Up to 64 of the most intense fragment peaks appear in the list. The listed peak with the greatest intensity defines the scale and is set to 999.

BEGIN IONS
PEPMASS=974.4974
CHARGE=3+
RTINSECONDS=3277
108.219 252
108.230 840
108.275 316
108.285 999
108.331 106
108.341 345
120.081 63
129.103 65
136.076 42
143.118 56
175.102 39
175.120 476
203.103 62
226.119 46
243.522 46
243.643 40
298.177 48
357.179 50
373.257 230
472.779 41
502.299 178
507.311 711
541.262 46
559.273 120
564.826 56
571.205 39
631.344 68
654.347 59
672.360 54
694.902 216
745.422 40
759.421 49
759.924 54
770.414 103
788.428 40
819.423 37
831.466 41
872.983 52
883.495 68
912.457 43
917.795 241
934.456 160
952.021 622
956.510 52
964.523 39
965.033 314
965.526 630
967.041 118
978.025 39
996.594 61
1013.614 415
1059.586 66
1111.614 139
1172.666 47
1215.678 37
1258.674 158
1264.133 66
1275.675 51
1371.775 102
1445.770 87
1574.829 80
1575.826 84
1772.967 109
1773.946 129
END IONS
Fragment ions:
175.120 y1 +R
831.466 y7
472.779 y8^2 +I
1059.586 y9 +D
1172.666 y10 +L
745.422 y13^2 +GFL
917.795 y24^3
143.118 a2
120.081 immonium F
136.076 immonium Y
Candidates, best first:
* AVPQDDDVQSYVDGFLLDISQLKEAR (0.60)
Further peaks fit a co-eluting peptide: TTLNELFDLIREEVVR/2 at m/z 974.04, with b2 203.103, y3 373.257, y4 502.299, b5 559.273, y5 631.344, b6 672.360, b7 819.423, b8 934.456, y8 1013.614, b12 1445.770

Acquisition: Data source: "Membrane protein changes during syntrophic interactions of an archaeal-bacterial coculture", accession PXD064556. The study covers Nitratidesulfovibrio vulgaris str. Hildenborough and Methanococcus maripaludis S2. The sample: material: whole cells; medium: CCMA medium, anaerobic, 37 °C; time: stationary phase. Enzyme: trypsin. The measurements used Orbitrap Exploris 480 as the mass spectrometer and HCD for fragmentation.